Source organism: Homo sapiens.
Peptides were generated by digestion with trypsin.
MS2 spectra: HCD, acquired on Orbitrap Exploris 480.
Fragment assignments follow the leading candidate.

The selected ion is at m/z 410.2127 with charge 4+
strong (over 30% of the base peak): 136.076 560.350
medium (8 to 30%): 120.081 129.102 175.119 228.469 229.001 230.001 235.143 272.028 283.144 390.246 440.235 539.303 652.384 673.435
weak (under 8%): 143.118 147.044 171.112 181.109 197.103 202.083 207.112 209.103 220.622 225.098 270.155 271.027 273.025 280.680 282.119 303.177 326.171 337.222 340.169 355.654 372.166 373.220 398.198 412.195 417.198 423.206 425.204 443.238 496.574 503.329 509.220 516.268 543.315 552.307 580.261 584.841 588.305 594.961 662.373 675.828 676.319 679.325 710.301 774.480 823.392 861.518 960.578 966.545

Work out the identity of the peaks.
136.076: imm(Y), 539.303: y4+, 120.081: imm(F), 440.235: y3+, 175.119: y1+, 283.144: a2+, 652.384: y5+, 220.622: y3++, 303.177: y2+, 552.307: y9++, 225.098: internal SH, 372.166: internal FSH, 270.155: y4++, 202.083: internal SN, 966.545: y8+, 197.103: internal SH-CO, 509.220: internal FSHH, 443.238: y11+++, 423.206: y3-NH3+

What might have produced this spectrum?
YFSHHSNLIVHQR
Reliability: 99%
Lower-ranked matches: none close
Apparently also in the isolation window: VYAHHAVSTLGISKR (4+), giving 390.246: y3+, 503.329: y4+, 560.350: y5+, 673.435: y6+, 679.325: b6+, 774.480: y7+, 861.518: y8+, 960.578: y9+